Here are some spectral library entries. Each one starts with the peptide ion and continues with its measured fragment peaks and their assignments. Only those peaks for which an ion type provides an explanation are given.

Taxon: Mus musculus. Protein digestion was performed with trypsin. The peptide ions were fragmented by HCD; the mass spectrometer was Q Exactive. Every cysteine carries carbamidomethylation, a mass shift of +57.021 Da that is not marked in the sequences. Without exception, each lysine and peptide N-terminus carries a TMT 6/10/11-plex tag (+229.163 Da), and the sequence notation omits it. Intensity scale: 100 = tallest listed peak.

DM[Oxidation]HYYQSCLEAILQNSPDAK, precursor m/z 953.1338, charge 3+
110.07 ... 7 immonium H, 136.08 ... 30 immonium Y, 230.17 ... 43 intact tag, 242.15 ... 8 internal-LQ,
248.07 ... 6 internal-SC, 292.13 ... 6 internal-YQ, 315.15 ... 8 b_3 2+, 330.20 ... 6 y_4 2+,
345.20 ... 20 b_1, 376.28 ... 37 y_1, 396.68 ... 14 b_4 2+, 428.23 ... 6 b_2-CH4SO,
447.31 ... 100 y_2, 478.21 ... 13 b_5 2+, 542.24 ... 28 b_6 2+, 562.34 ... 14 y_3,
565.29 ... 16 b_3-CH4SO, 576.75 ... 13 b_7-H2O 2+, 585.76 ... 12 b_7 2+, 629.29 ... 23 b_3,
656.77 ... 14 b_8-H2O 2+, 657.27 ... 16 b_8-H2O 2+ 13C, 659.39 ... 58 y_4, 665.77 ... 13 b_8 2+,
722.31 ... 6 b_9 2+, 728.36 ... 10 b_4-CH4SO, 746.42 ... 18 y_5, 764.36 ... 5 a_4,
786.84 ... 16 b_10 2+, 792.36 ... 17 b_4, 822.36 ... 9 b_11 2+, 822.86 ... 13 b_11 2+ 13C,
843.44 ... 7 y_6-NH3, 860.47 ... 20 y_6, 891.42 ... 9 b_5-CH4SO, 955.42 ... 13 b_5,
971.50 ... 9 y_7-NH3, 1019.48 ... 5 b_6-CH4SO, 1083.48 ... 7 b_6, 1101.61 ... 7 y_8
Estimated probability: 0.99

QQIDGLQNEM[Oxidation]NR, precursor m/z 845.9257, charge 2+
112.09 ... 4 immonium R-NH3, 158.09 ... 12 y_1-NH3, 175.12 ... 23 y_1, 230.17 ... 77 intact tag,
272.14 ... 7 y_2-NH3, 289.16 ... 6 y_2, 330.23 ... 31 a_1, 358.23 ... 61 b_1,
372.20 ... 26 y_3-CH4SO, 458.29 ... 17 a_2, 486.29 ... 62 b_2, 571.38 ... 7 a_3,
599.37 ... 20 b_3, 615.29 ... 6 y_5-CH4SO, 714.40 ... 83 b_4, 771.42 ... 28 b_5,
813.92 ... 100 precursor-CH4SO 2+, 856.43 ... 4 y_7-CH4SO, 856.51 ... 8 a_6, 884.51 ... 22 b_6,
913.45 ... 76 y_8-CH4SO, 977.45 ... 5 y_8, 1012.56 ... 7 b_7, 1028.48 ... 6 y_9-CH4SO,
1141.55 ... 5 y_10-CH4SO
Estimated probability: 0.99

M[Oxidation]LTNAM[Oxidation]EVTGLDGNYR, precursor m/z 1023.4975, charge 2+
136.08 ... 11 immonium Y, 158.09 ... 7 y_1-NH3, 175.12 ... 19 y_1, 230.17 ... 63 intact tag,
321.16 ... 9 y_2-NH3, 338.18 ... 3 y_2, 377.21 ... 11 b_1, 426.29 ... 17 b_2-CH4SO,
435.20 ... 2 y_3-NH3, 492.22 ... 2 y_4-NH3, 509.25 ... 100 y_4, 527.34 ... 11 b_3-CH4SO,
624.27 ... 7 y_5, 641.38 ... 24 b_4-CH4SO, 705.38 ... 2 b_4, 712.42 ... 15 b_5-CH4SO,
794.38 ... 10 y_7, 878.40 ... 2 y_8-NH3, 895.43 ... 7 y_8, 994.49 ... 9 y_9,
1123.54 ... 3 y_10, 1206.57 ... 6 y_11-CH4SO, 1277.61 ... 5 y_12-CH4SO, 1391.66 ... 2 y_13-CH4SO,
1392.66 ... 3 y_13-CH4SO 13C, 1492.71 ... 6 y_14-CH4SO
Estimated probability: 0.99

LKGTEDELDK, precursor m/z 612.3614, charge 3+
230.17 ... 100 intact tag, 315.26 ... 16 a_1, 343.25 ... 21 b_1, 350.76 ... 7 b_2 2+,
376.28 ... 66 y_1, 491.30 ... 13 y_2, 494.32 ... 6 b_5 2+, 551.83 ... 30 b_6 2+,
604.39 ... 11 y_3, 606.36 ... 3 precursor-H2O 3+, 616.35 ... 10 b_7 2+, 672.89 ... 3 b_8 2+,
715.42 ... 4 y_4-H2O, 716.40 ... 3 y_4-NH3, 730.41 ... 9 b_9 2+, 733.43 ... 13 y_4,
746.92 ... 3 y_9 2+, 848.46 ... 6 y_5, 959.49 ... 4 y_6-H2O, 960.50 ... 4 y_6-H2O 13C,
977.50 ... 13 y_6, 1102.65 ... 3 b_6
Estimated probability: 0.95